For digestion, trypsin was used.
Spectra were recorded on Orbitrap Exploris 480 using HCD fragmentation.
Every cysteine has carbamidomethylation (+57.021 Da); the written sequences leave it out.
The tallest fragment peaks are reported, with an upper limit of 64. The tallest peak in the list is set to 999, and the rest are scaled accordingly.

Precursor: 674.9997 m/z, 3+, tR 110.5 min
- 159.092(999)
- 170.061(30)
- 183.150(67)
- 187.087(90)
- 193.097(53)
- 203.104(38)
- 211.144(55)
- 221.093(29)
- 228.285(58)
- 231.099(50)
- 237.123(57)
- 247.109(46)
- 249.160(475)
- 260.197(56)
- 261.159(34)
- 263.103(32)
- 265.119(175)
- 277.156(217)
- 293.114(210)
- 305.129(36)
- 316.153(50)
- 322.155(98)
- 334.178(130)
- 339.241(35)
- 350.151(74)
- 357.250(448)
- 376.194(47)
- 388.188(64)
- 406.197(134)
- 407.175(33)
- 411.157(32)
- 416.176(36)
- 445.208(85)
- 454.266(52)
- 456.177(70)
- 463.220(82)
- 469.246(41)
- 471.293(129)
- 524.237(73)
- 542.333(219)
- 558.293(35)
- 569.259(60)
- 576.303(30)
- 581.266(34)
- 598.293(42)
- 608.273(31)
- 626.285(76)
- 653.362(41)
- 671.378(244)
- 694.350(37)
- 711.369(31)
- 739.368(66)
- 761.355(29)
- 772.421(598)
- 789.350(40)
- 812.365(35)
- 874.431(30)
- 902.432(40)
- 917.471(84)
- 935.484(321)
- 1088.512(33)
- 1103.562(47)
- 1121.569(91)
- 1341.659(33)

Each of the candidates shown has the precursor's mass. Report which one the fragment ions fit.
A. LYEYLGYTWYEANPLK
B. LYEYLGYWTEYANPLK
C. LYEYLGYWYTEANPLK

LYEYLGYWYTEANPLK, option C. The number of matched b and y ions is 12 for A, 13 for B and 15 for C.

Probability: 99%
Peak identities:
159.092,imm(W)
183.150,int. PL-CO
193.097,int. GY-CO
203.104,int. TE-CO
211.144,int. PL
221.093,int. GY
231.099,int. TE
237.123,int. YT-CO
247.109,int. YT-H2O
249.160,a(2)
260.197,y(2)
265.119,int. YT
277.156,b(2)
293.114,int. YE
322.155,int. YW-CO
334.178,int. YLG
339.241,y(3)-H2O
350.151,int. YW
357.250,y(3)
388.188,b(3)-H2O
406.197,b(3)
407.175,int. GYW
416.176,int. TEAN
454.266,y(4)-NH3
456.177,int. YEY
463.220,int. EYLG
471.293,y(4)
542.333,y(5)
569.259,b(4)
653.362,y(6)-H2O
671.378,y(6)
711.369,a(6)
739.368,b(6)
772.421,y(7)
874.431,a(7)
902.432,b(7)
917.471,y(8)-H2O
935.484,y(8)
1088.512,b(8)
1103.562,y(9)-H2O
1121.569,y(9)
1341.659,y(11)